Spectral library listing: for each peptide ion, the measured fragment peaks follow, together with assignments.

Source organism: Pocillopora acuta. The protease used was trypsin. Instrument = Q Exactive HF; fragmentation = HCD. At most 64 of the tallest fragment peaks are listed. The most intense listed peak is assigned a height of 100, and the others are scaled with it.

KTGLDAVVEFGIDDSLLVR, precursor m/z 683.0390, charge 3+
[
143.118 = 34.1
147.113 = 34.1
157.134 = 29.2
159.075 = 31.3
159.091 = 20.5
171.113 = 30.0
173.128 = 40.8
175.119 = 48.1 y1
183.149 = 27.4
185.128 = 21.8
185.165 = 40.5
187.071 = 28.0
199.180 = 17.5
201.123 = 52.0
207.112 = 25.2
211.144 = 20.9
213.160 = 31.0
215.139 = 18.6
229.118 = 45.3
244.092 = 16.8
244.165 = 65.6
249.158 = 22.7
251.068 = 39.5
270.106 = 18.4
283.143 = 23.2
286.139 = 42.0 GLD internal
355.198 = 19.3
387.188 = 19.1 TGLD internal
456.255 = 29.6
478.267 = 46.6
557.299 = 21.9
587.391 = 20.9 y5
631.861 = 28.7
655.356 = 18.3
685.388 = 30.2 b7
687.383 = 17.7
688.404 = 57.7
702.417 = 32.8 y6
715.487 = 22.2
745.913 = 34.1
759.387 = 20.4
784.461 = 20.6 b8
785.433 = 17.0
817.443 = 100.0 y7
821.378 = 20.5
830.517 = 20.8
832.440 = 18.2
855.462 = 20.3
888.482 = 19.6
900.502 = 24.3
913.500 = 31.7 b9
930.531 = 22.3 y8
939.490 = 22.6
942.497 = 26.8
945.537 = 54.9
987.549 = 51.4 y9
1055.628 = 23.6
1115.646 = 48.7
1117.602 = 29.0 b11
1131.610 = 23.8
1134.614 = 23.2 y10
1262.714 = 32.1
1263.699 = 31.9
1391.752 = 31.7
]
Estimated confidence: confident, 99%

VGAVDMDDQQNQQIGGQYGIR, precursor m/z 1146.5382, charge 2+
[
175.119 = 13.5 y1
183.113 = 4.8
204.087 = 4.1
228.134 = 23.4 b3
247.075 = 3.2 DM internal
286.141 = 3.8 AVD internal
299.208 = 9.8 a4
304.097 = 5.6
327.202 = 4.6 b4
343.162 = 10.3 GAVD internal
345.224 = 18.0 y3
362.102 = 3.8 DMD internal
424.220 = 6.4 b5-H2O
442.230 = 7.5 b5
474.203 = 6.8
508.289 = 16.6 y4
573.270 = 3.4 b6
589.229 = 3.9
605.187 = 3.4
636.350 = 6.2 y5
688.294 = 6.0 b7
693.368 = 20.0 y6
704.258 = 3.4
733.365 = 3.3 y7-NH3
750.390 = 100.0 y7
803.323 = 5.8 b8
814.402 = 14.2
820.352 = 3.6
832.312 = 4.3
837.403 = 3.2
863.476 = 40.3 y8
931.380 = 4.6 b9
948.411 = 3.6
974.517 = 4.6
991.532 = 26.6 y9
1059.451 = 3.9 b10
1102.578 = 5.9
1119.592 = 20.8 y10
1128.511 = 3.4
1173.484 = 4.0 b11
1216.613 = 6.1 y11-NH3
1233.634 = 35.1 y11
1284.530 = 4.5
1301.555 = 4.3 b12
1344.661 = 7.3 y12-NH3
1361.692 = 22.8 y12
1429.605 = 5.2 b13
1472.721 = 8.5 y13-NH3
1473.705 = 5.1
1489.751 = 15.1 y13
1525.656 = 3.5 b14-NH3
1578.769 = 14.1
1587.735 = 4.5
1604.780 = 17.5 y14
1606.765 = 4.0
1702.778 = 5.5 y15-NH3
1703.745 = 4.0
1719.806 = 20.8 y15
1721.825 = 5.5
1833.806 = 3.1 y16-NH3
1850.849 = 11.5 y16
1948.857 = 4.3 y17-NH3
1965.892 = 15.1
1966.866 = 13.3
]
Estimated confidence: confident, 99%

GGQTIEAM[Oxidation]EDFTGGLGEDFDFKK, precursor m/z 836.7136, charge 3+
[
183.149 = 18.2
187.144 = 21.6 TI-CO internal
207.113 = 32.4
215.140 = 17.5 TI internal
235.107 = 17.3
243.109 = 34.1 b3
258.145 = 19.4
275.208 = 15.2 y2
311.171 = 15.4
326.145 = 54.1 b4-H2O
330.111 = 22.3
344.154 = 39.3 b4
422.206 = 14.6
422.279 = 28.1 y3
439.230 = 24.0 b5-H2O
509.236 = 15.8
537.303 = 25.5 y4
574.177 = 14.8
586.298 = 15.2
589.325 = 13.6
617.336 = 26.4
684.375 = 33.7 y5
711.378 = 31.3
719.881 = 13.9
754.358 = 19.2
760.400 = 21.8
786.413 = 18.5
796.442 = 30.1
799.399 = 28.2 y6
838.410 = 44.9
845.415 = 16.3
853.466 = 35.8
864.488 = 19.6
871.457 = 17.9
928.435 = 14.8 y7
962.430 = 21.8
963.458 = 23.4
973.517 = 14.2
985.462 = 100.0 y8
993.525 = 25.3
994.466 = 18.8
994.939 = 15.9
1026.442 = 17.2 y18^2
1026.949 = 30.1 y18^2 iso1
1061.544 = 15.7
1083.485 = 14.5
1098.546 = 25.5 y9
1106.612 = 27.5
1133.521 = 14.9 y20^2
1155.569 = 34.5 y10
1161.607 = 14.0
1183.645 = 30.2
1194.576 = 21.8 y11-H2O
1212.590 = 87.4 y11
1233.664 = 31.2
1253.692 = 14.2
1262.578 = 18.6
1298.648 = 24.8
1310.702 = 35.8
1313.640 = 61.8 y12
1425.772 = 16.3
1460.711 = 27.2 y13
1575.744 = 18.1 y14
1705.760 = 13.8
]
Estimated confidence: confident, 99%

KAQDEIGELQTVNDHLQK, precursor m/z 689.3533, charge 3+
[
143.118 = 21.7
147.113 = 68.2 y1
173.129 = 38.9
175.119 = 65.0
185.093 = 29.0
185.165 = 23.5
187.072 = 26.8
197.128 = 26.5
199.180 = 21.1
201.123 = 57.5
213.087 = 27.3
213.124 = 26.0
215.138 = 25.6
217.082 = 28.1
226.119 = 21.3
226.156 = 25.4
229.118 = 23.4
240.134 = 25.8
241.082 = 28.4
243.135 = 23.7
251.068 = 55.2
258.147 = 30.8 y2-NH3
259.093 = 23.2
304.098 = 55.5
304.141 = 21.6
502.214 = 22.2
533.266 = 21.2 y9-NH3^2
572.266 = 26.6 b5
581.306 = 22.9
652.843 = 21.2
682.335 = 25.9
685.354 = 34.1 b6
727.320 = 20.3
742.376 = 27.8 b7
743.370 = 25.5
754.379 = 59.8 y6
766.383 = 21.9
783.868 = 22.4
794.366 = 20.3
798.893 = 69.2
803.859 = 31.5
808.397 = 20.2
837.424 = 21.3
840.396 = 26.2
853.437 = 41.9
854.409 = 30.7
871.417 = 100.0 b8
877.425 = 33.4
882.419 = 21.6
888.443 = 22.5
894.428 = 26.4
898.413 = 29.7
932.427 = 19.9
934.464 = 20.4
936.478 = 20.5 y8-H2O
937.452 = 28.9
954.497 = 63.0 y8
961.496 = 22.7
984.503 = 50.0 b9
1065.525 = 34.6 y9-NH3
1072.543 = 33.0
1073.573 = 20.1
1082.562 = 20.6 y9
1195.619 = 20.4
]
Estimated confidence: confident, 99%

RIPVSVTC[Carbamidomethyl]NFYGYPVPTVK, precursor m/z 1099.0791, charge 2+
[
169.133 = 7.1 PV-CO internal
171.113 = 4.1 PT-CO internal
175.119 = 3.6
181.097 = 9.1 PT-H2O internal
186.124 = 5.4
197.128 = 7.2 PV internal
199.108 = 7.2 PT internal
215.139 = 6.8
246.181 = 12.9 y2
258.144 = 3.2
270.192 = 6.8 b2
280.165 = 11.6 VPT-H2O internal
298.176 = 6.0 VPT internal
347.228 = 4.2 y3
357.213 = 5.1
376.220 = 7.9
426.271 = 15.0 y4-H2O
444.282 = 100.0 y4
455.173 = 3.1
466.315 = 4.6 b4
476.291 = 3.5
558.328 = 4.4
587.804 = 4.8 b10^2
602.210 = 4.3
620.220 = 4.0
622.318 = 4.6
640.404 = 25.4 y6
652.419 = 5.4 b6
657.407 = 3.1
669.332 = 3.9 b11^2
697.849 = 7.7 b12^2
721.394 = 5.1
779.379 = 4.9 b13^2
803.473 = 3.7 y7
820.472 = 3.2
827.903 = 3.2 b14^2
860.497 = 5.3 y8
926.444 = 3.7
967.528 = 5.1
1027.538 = 5.5 b9
1077.562 = 3.7
1078.528 = 5.0
1090.080 = 5.3 precursor-H2O^2
1090.571 = 10.9 precursor-NH3^2
1096.567 = 4.2
1103.623 = 3.3
1146.597 = 3.3
1167.605 = 6.0
1174.607 = 7.7 b10
1266.671 = 3.1
1309.677 = 4.0 a11
1330.657 = 4.7
1337.668 = 9.7 b11
1353.711 = 6.7
1394.688 = 17.4 b12
1417.703 = 8.5
1452.763 = 3.5
1516.776 = 4.2
1529.760 = 18.3 a13
1531.740 = 7.0
1557.755 = 39.6 b13
1725.882 = 37.4 a15
1753.880 = 50.7 b15
1756.844 = 6.5
]
Estimated confidence: confident, 99%